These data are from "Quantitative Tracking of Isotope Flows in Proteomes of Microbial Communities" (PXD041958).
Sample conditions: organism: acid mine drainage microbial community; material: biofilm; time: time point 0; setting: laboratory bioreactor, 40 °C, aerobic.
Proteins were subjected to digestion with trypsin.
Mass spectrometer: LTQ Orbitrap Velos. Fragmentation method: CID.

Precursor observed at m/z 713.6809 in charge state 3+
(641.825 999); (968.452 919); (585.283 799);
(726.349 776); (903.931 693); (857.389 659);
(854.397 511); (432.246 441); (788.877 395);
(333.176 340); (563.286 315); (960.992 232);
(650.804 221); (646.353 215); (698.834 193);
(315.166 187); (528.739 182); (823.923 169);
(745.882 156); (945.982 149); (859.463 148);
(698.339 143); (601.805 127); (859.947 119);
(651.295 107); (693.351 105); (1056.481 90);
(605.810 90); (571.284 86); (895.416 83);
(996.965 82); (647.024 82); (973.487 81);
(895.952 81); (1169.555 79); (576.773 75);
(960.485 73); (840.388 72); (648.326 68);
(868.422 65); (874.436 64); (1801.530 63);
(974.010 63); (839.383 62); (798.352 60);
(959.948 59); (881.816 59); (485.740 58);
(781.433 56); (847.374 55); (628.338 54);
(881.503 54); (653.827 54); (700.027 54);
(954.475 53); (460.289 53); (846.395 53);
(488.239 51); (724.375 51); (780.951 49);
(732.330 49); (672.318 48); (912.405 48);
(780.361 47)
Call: FADHATNVAEIIMYMVEGK
Confidence in the match: near certain
Not ruled out: none close
Modified residues: none; Chemical formula: C95H147N23O29S2; Matched intensity: 69%; Backbone bonds with an ion: 9 of 18
Fragment ions: 333.176 y(3) | 432.246 y(4) | 563.286 y(5) | 726.349 y(6) | 857.389 y(7) | 485.740 y(8)++ | 1056.481 b(10) | 528.739 b(10)++ | 1169.555 b(11) | 585.283 b(11)++ | 641.825 b(12)++ | 788.877 b(14)++ | 854.397 b(15)++ | 903.931 b(16)++ | 968.452 b(17)++ | 996.965 b(18)++ | 315.166 y(3)-H2O | 576.773 b(11)-NH3++ | 698.339 b(13)-H2O++ | 698.834 b(13)-NH3++ | 780.361 b(14)-NH3++ | 895.416 b(16)-NH3++ | 959.948 b(17)-NH3++